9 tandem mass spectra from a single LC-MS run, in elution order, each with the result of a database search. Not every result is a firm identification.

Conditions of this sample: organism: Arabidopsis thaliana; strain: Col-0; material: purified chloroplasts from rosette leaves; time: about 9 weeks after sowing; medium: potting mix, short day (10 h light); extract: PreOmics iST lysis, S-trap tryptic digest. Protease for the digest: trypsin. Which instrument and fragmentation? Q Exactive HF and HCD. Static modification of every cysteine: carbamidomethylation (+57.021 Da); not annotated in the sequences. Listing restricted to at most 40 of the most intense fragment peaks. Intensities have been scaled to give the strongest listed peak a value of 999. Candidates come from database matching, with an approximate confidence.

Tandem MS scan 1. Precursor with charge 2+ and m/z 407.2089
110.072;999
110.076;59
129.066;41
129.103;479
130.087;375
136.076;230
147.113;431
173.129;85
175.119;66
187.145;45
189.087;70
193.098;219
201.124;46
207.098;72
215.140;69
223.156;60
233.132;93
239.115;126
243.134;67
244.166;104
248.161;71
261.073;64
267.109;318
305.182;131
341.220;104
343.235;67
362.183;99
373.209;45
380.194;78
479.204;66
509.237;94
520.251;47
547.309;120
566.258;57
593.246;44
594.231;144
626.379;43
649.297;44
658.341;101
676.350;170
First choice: HELEGTK (almost certain, 99%)
Intensity explained: 68%
Neutral mass: 812.403 Da
Peak labels: {"immonium H": 110.07, "y1-H2O": 129.10, "y1-NH3": 130.09, "y1": 147.11, "int EL-CO": 215.14, "a2": 239.12, "int EL": 243.13, "y2": 248.16, "b2": 267.11, "y3": 305.18, "b3-H2O": 362.18, "b3": 380.19, "b4": 509.24, "y5": 547.31, "b5": 566.26, "b6-H2O": 649.30, "y6-H2O": 658.34, "y6": 676.35}

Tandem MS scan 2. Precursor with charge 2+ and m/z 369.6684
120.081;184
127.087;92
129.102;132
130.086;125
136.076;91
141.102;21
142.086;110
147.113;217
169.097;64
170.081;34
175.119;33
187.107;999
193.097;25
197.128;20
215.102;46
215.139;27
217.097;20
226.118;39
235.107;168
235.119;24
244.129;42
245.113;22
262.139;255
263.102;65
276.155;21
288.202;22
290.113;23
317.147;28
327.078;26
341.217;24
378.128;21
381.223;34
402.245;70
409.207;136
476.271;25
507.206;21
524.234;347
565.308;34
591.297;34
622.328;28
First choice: DVFPSSS (about even, 40%); alternatively anything else (about even, 60%)
Neutral mass: 737.322 Da
Peak labels: {"immonium F": 120.08, "a2": 187.11, "b2": 215.10, "y5": 524.23}

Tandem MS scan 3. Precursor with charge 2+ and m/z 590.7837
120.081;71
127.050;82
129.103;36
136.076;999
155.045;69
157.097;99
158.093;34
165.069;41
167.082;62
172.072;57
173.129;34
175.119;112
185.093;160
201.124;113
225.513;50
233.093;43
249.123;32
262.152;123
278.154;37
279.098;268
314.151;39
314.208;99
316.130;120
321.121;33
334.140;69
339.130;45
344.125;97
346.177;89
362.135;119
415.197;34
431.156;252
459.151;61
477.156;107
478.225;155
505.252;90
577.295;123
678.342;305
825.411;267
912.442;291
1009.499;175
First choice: GNPSFTVSESR (almost certain, 99%)
Intensity explained: 38%
Neutral mass: 1179.553 Da
Peak labels: {"immonium F": 120.08, "b2-NH3": 155.05, "y1-NH3": 158.09, "b2": 172.07, "y1": 175.12, "y2": 262.15, "b4-NH3": 339.13, "y4": 478.23, "y9++": 505.25, "y5": 577.30, "y6": 678.34, "y7": 825.41, "y8": 912.44, "y9": 1009.50}

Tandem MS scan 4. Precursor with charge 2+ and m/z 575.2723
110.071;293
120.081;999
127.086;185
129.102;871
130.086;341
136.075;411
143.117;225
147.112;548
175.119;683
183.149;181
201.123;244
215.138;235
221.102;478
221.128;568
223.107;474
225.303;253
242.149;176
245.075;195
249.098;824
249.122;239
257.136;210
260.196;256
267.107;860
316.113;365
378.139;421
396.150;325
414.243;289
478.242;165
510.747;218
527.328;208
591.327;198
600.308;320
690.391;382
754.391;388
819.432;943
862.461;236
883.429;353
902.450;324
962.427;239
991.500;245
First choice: EHEYIGM(ox)VR (almost certain, 99%)
Intensity explained: 45%
Source protein: Geranylgeranyl diphosphate reductase, chloroplastic (CHLP, Q9CA67)
Neutral mass: 1148.530 Da
Peak labels: {"immonium H": 110.07, "immonium Y": 136.08, "y1": 175.12, "b2-H2O": 249.10, "b2": 267.11, "b3-H2O": 378.14, "b3": 396.15, "y4-CH4SO": 414.24, "y4": 478.24, "y8++": 510.75, "y5-CH4SO": 527.33, "y5": 591.33, "y6-CH4SO": 690.39, "y6": 754.39, "y7-CH4SO": 819.43, "y7": 883.43}

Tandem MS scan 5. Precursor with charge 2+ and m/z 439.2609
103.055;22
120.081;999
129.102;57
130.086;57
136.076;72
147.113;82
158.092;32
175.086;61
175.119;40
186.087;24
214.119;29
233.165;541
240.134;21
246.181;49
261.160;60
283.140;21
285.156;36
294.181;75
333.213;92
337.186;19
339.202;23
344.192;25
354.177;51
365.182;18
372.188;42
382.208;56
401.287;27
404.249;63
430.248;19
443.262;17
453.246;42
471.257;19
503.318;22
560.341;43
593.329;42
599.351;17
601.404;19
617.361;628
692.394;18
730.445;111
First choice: FLGGVASVK (almost certain, 99%)
Intensity explained: 78%
Neutral mass: 876.507 Da
Peak labels: {"immonium F": 120.08, "y1-H2O": 129.10, "y1-NH3": 130.09, "y1": 147.11, "int GGV": 214.12, "a2": 233.17, "y2": 246.18, "b2": 261.16, "int GGVA": 285.16, "y3": 333.21, "y4": 404.25, "y5": 503.32, "y6": 560.34, "y7-H2O": 599.35, "y7": 617.36, "y8": 730.45}

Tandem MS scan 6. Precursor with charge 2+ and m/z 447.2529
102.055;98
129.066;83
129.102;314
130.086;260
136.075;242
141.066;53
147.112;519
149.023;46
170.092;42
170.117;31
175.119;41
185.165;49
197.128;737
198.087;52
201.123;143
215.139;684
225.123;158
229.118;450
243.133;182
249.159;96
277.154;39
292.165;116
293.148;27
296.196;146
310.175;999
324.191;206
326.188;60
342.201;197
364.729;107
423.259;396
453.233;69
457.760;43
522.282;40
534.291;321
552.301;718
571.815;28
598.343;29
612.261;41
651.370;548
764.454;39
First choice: ELVEIYK (almost certain, 99%)
Intensity explained: 81%
Neutral mass: 892.491 Da
Peak labels: {"a1": 102.06, "y1-H2O": 129.10, "y1-NH3": 130.09, "immonium Y": 136.08, "y1": 147.11, "int VE-CO": 201.12, "a2": 215.14, "b2-H2O": 225.12, "int VE": 229.12, "b2": 243.13, "int IY-CO": 249.16, "int IY": 277.15, "y2-H2O": 292.17, "y2-NH3": 293.15, "y2": 310.18, "b3-H2O": 324.19, "y5++": 326.19, "b3": 342.20, "y3": 423.26, "b4-H2O": 453.23, "y4-H2O": 534.29, "y4": 552.30, "y5": 651.37, "y6": 764.45}

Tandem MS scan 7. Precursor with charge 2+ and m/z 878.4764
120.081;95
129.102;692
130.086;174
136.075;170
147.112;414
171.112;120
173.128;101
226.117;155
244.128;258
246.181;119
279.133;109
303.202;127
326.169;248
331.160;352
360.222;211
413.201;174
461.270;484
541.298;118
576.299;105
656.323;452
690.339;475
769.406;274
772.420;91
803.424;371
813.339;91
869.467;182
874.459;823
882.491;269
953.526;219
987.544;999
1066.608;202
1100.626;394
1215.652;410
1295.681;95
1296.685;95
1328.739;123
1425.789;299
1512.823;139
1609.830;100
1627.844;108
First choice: KDSPLDIIAINDTGGVK (almost certain, 99%)
Intensity explained: 93%
Neutral mass: 1754.938 Da
Peak labels: {"y1-H2O": 129.10, "y1-NH3": 130.09, "y1": 147.11, "b2-H2O": 226.12, "b2": 244.13, "y2": 246.18, "y3": 303.20, "int PLD": 326.17, "b3": 331.16, "y4": 360.22, "int DSPL": 413.20, "y5": 461.27, "b5": 541.30, "y6": 576.30, "b6": 656.32, "y7": 690.34, "b7": 769.41, "y8": 803.42, "precursor-H2O++": 869.47, "y9": 874.46, "b8": 882.49, "b9": 953.53, "y10": 987.54, "b10": 1066.61, "y11": 1100.63, "y12": 1215.65, "b12": 1295.68, "b12 isotope": 1296.69, "y13": 1328.74, "y14": 1425.79, "y15": 1512.82, "b16": 1609.83, "y16": 1627.84}

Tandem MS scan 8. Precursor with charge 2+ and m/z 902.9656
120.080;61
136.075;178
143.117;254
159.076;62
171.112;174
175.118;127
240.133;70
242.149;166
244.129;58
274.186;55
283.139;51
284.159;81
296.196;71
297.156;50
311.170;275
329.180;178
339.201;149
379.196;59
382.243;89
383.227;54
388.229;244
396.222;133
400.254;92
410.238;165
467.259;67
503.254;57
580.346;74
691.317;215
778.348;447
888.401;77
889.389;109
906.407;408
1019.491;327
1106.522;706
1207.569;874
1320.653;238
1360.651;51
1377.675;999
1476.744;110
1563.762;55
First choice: GLASVGLTSLQSGMDNVR (almost certain, 99%)
Intensity explained: 84%
Neutral mass: 1803.917 Da
Peak labels: {"a2": 143.12, "int AS": 159.08, "b2": 171.11, "y1": 175.12, "b3": 242.15, "int SVG": 244.13, "y2": 274.19, "b4-H2O": 311.17, "b4": 329.18, "y3": 388.23, "b5-H2O": 410.24, "b6-H2O": 467.26, "y4": 503.25, "b7-H2O": 580.35, "y6": 691.32, "y7": 778.35, "y8-H2O": 888.40, "y8": 906.41, "y9": 1019.49, "y10": 1106.52, "y11": 1207.57, "y12": 1320.65, "y13-NH3": 1360.65, "y13": 1377.68, "y14": 1476.74, "y15": 1563.76}

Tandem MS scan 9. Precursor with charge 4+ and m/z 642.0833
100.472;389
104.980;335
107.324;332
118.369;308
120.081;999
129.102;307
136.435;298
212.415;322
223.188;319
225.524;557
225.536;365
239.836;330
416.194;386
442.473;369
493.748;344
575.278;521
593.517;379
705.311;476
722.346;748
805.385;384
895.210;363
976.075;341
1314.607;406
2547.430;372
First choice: HHMLADVVTIIGTQDIVFGEVDR (about even, 60%); alternatively anything else (about even, 40%)
Neutral mass: 2564.304 Da
Peak labels: {"immonium F": 120.08, "b9-H2O++": 493.75, "y5": 575.28, "b6": 705.31, "y6": 722.35}